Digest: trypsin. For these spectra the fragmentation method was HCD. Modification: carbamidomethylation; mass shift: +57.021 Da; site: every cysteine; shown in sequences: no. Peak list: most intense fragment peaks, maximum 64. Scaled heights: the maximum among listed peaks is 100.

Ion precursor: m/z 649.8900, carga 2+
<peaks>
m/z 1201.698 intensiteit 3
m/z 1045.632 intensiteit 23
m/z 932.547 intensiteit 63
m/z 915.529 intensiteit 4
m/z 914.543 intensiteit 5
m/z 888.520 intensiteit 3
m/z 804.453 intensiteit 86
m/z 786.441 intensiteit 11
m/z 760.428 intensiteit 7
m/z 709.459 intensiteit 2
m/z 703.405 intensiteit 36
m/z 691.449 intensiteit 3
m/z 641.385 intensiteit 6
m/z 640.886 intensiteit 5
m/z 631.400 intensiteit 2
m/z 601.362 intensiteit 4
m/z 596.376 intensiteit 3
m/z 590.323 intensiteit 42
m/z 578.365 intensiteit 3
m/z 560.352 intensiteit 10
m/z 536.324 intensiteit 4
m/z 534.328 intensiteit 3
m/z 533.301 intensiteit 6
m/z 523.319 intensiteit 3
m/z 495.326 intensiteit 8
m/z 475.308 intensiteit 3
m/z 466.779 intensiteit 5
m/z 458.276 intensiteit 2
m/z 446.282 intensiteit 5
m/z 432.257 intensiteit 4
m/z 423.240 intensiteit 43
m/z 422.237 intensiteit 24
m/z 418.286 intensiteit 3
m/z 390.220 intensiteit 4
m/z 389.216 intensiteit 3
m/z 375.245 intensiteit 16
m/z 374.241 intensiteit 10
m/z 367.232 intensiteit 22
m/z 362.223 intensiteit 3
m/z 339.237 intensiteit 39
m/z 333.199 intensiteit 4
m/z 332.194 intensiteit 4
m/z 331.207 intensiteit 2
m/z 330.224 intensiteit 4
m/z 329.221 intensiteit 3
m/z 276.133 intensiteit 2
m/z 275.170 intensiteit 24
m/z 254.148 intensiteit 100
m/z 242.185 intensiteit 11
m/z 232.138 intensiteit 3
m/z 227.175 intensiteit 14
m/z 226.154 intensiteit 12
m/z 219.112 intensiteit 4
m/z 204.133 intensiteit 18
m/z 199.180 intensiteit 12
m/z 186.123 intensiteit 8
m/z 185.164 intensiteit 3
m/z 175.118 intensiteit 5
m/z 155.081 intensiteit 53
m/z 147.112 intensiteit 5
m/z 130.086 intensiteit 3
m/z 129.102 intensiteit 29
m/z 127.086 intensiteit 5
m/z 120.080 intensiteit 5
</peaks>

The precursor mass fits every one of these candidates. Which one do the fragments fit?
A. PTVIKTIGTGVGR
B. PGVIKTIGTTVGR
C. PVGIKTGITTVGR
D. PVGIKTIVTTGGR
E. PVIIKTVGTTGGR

Which one? B, PGVIKTIGTTVGR. The b and y ions that match come to 7 for A, 20 for B, 17 for C, 16 for D and 4 for E.

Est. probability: 0.99
Annotated peaks: 127.086: a2; 155.081: b2; 175.118: y1; 226.154: a3; 232.138: y2; 242.185: int. IK; 254.148: b3; 331.207: y3; 339.237: a4; 367.232: b4; 432.257: y4; 466.779: y9^2+; 495.326: b5; 523.319: y10^2+; 533.301: y5; 534.328: b11^2+; 578.365: b6-H2O; 590.323: y6; 596.376: b6; 601.362: y12^2+; 640.886: prec-H2O^2+; 641.385: prec-H2O^2+ isotope; 691.449: b7-H2O; 703.405: y7; 709.459: b7; 786.441: y8-H2O; 804.453: y8; 914.543: y9-H2O; 915.529: y9-NH3; 932.547: y9; 1045.632: y10